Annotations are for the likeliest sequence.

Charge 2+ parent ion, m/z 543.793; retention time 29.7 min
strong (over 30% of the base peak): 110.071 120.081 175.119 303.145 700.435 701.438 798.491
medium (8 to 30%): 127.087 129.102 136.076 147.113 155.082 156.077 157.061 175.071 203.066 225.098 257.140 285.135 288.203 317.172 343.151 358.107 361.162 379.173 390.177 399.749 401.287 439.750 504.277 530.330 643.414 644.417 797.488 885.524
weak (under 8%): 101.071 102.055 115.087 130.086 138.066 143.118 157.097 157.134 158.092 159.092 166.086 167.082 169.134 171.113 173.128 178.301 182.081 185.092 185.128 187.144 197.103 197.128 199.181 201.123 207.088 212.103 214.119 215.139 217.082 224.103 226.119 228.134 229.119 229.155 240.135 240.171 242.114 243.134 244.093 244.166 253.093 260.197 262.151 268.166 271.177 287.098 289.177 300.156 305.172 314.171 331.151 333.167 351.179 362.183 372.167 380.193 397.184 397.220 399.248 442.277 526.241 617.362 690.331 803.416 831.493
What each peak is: 102.055 = imm. E | 158.092 = y1-NH3+ | 175.071 = a2+ | 175.119 = y1+ | 203.066 = b2+ | 271.177 = y2-NH3+ | 288.203 = y2+ | 399.248 = y7++ | 401.287 = y3+ | 530.330 = y4+ | 643.414 = y5+ | 700.435 = y6+ | 797.488 = y7+
Match: SDSPGIEIIR
Certainty: 0.99
Alternative assignments: none close
Molecular formula: C46H79N13O17 | Calculated mass: 1085.5717 Da | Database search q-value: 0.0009 | Observed mass: 1085.571 Da | Termini: one end was not made by the enzyme

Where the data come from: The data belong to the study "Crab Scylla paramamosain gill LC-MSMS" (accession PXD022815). The material is from Scylla paramamosain. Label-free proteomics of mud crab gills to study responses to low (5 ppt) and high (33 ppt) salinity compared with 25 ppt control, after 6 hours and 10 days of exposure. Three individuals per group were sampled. Proteins were subjected to digestion with trypsin. Instrument: Orbitrap Fusion Lumos (fragmentation by HCD).